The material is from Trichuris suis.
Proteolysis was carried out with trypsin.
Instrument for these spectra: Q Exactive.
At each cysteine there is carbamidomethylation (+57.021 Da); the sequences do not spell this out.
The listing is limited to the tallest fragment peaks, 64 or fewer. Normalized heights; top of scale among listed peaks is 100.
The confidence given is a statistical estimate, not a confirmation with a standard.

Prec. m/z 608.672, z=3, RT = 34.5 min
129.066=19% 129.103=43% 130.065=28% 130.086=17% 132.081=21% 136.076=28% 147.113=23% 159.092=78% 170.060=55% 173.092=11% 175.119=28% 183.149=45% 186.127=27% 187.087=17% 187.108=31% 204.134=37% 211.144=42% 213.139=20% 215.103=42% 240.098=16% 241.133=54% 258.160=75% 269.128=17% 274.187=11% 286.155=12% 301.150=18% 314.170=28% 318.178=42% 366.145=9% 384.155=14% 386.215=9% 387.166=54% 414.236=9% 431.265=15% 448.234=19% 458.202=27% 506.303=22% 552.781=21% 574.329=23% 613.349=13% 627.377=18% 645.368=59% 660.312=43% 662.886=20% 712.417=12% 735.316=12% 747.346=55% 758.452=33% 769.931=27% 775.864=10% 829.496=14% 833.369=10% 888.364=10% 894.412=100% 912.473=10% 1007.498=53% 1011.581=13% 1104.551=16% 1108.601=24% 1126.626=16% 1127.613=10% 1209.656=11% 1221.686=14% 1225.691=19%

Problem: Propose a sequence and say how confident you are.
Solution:
1. WVDVVVDDRLPVINGK (confident, 99%)

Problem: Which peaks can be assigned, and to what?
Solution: 159.092 -> immonium W, 258.160 -> a2, 129.103 -> y1-H2O, 318.178 -> y3, 204.134 -> y2, 187.108 -> y2-NH3, 314.170 -> int VDV, 769.931 -> y14++, 1108.601 -> y10-H2O, 147.113 -> y1, 506.303 -> y9++, 662.886 -> y12++, 1225.691 -> y11, 627.377 -> y6, 301.150 -> y3-NH3, 130.086 -> y1-NH3, 1126.626 -> y10, 431.265 -> y4, 613.349 -> y11++, 712.417 -> y13++, 286.155 -> b2, 414.236 -> y4-NH3

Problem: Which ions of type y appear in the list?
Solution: y1, y2, y3, y4, y6, y9, y10, y11, y12, y13 and y14.

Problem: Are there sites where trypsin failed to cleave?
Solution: 1 skipped, after R9.

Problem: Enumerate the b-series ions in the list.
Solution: b2.